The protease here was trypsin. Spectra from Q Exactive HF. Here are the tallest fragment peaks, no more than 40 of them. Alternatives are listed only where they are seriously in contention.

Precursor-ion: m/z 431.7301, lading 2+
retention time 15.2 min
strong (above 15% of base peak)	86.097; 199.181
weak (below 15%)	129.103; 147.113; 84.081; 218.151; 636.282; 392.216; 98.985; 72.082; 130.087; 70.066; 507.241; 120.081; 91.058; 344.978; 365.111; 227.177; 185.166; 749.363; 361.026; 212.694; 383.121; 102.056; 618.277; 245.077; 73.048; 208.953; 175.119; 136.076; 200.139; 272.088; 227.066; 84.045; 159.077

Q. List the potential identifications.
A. LLEDSSAK (high, 99%)

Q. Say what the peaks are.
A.
L/I immonium 86.097
a2 199.181
y1-H2O 129.103
y1 147.113
K-NH3 immonium 84.081
y2 218.151
y6 636.282
y4 392.216
y1-NH3 130.087
y5 507.241
b2 227.177
y7 749.363
E immonium 102.056
y6-H2O 618.277
int ED 245.077
y2-H2O 200.139
int ED-H2O 227.066
E-H2O immonium 84.045
int SA 159.077

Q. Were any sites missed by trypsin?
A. There are none.

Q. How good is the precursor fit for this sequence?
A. Calc. m/z 431.7295, error +1.5 ppm.

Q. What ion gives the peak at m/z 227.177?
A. m/z 227.177 represents b2, namely the first 2 residues (LL), charge 1+.